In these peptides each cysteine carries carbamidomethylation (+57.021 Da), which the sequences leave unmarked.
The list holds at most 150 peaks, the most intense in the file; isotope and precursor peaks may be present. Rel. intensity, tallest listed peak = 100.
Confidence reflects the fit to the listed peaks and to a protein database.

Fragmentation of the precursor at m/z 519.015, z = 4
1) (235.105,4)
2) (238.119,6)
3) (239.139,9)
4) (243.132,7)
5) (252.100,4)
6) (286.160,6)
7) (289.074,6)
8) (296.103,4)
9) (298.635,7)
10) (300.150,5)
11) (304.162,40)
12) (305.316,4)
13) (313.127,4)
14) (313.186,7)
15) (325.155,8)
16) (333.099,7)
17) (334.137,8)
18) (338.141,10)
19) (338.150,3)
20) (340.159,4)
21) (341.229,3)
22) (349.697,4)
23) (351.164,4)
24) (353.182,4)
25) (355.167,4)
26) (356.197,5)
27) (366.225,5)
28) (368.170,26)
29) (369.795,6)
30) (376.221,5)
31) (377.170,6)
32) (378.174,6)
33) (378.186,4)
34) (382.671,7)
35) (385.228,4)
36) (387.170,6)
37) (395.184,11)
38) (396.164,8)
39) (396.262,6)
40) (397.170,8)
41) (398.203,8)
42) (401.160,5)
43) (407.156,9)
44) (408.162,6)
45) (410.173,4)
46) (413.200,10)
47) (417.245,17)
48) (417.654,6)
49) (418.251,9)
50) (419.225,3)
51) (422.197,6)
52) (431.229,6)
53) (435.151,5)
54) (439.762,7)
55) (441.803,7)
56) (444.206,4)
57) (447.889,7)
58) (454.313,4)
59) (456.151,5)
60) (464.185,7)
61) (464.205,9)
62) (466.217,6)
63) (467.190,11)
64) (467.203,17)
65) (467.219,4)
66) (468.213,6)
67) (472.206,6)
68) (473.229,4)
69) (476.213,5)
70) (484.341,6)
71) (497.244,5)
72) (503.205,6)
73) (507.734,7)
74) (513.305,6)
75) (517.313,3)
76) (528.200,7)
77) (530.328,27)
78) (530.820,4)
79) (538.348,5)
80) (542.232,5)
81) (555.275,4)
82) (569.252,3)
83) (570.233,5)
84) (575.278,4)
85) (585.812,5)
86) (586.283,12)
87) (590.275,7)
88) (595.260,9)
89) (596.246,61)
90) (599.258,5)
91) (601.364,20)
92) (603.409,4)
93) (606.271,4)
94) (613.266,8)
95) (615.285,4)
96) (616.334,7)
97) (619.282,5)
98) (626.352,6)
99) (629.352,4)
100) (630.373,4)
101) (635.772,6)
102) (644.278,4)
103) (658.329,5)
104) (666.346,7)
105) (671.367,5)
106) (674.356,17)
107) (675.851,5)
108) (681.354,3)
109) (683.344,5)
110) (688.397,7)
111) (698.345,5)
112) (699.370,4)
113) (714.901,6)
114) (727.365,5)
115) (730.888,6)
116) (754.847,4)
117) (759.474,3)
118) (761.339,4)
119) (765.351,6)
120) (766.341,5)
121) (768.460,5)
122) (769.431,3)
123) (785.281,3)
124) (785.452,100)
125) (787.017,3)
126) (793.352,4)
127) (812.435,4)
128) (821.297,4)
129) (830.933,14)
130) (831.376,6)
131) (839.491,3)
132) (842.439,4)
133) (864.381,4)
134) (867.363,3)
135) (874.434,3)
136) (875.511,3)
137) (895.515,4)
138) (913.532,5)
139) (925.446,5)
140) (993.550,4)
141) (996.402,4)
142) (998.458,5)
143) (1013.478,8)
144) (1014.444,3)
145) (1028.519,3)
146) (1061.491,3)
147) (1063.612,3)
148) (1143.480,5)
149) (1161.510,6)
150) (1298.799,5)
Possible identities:
  QFHAELGDDFKPSALLER (confident)
Mods: none | Chemical formula: C93H141N25O29 | Theoretical neutral mass: 2072.0327 Da | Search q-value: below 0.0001 | Protein's organism: Caulobacter vibrioides | Observed mass: 2072.031 Da | Order not shown by the fragments: Q1-H3, A4-E5, G7-F10, E17-R18
Identified fragments:
int(EL): 243.132
y2: 304.162
int(KPS): 313.186
b6-NH3^2: 355.167
b3-H2O: 395.184
b3-NH3: 396.164
b3: 413.200
y3: 417.245
y3 isotope: 418.251
int(GDDF): 435.151
b4-H2O: 466.217
b4-NH3: 467.203
y4-NH3: 513.305
y4: 530.328
b5-H2O: 595.260
b5-NH3: 596.246
y5: 601.364
b5: 613.266
y6-NH3: 671.367
y12^2: 674.356
y6: 688.397
y13^2: 730.888
b7-H2O: 765.351
b7-NH3: 766.341
y7: 785.452
y15^2: 830.933
y8: 913.532
b9-NH3: 996.402
b10-NH3: 1143.480

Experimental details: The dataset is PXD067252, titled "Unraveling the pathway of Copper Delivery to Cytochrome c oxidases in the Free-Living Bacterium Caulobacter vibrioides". The specimen is from Caulobacter vibrioides NA1000. Washed cell pellets lysed by pressure disruption with 0.01% SDS; FASP with DTT/iodoacetamide and overnight trypsin digestion; nanoElute C18 25 cm nano-LC coupled to timsTOF Pro, DDA-PASEF, Mascot search. The sample: strain: NA1000; material: whole cells. Digestion protease: trypsin. Data were collected on timsTOF Pro.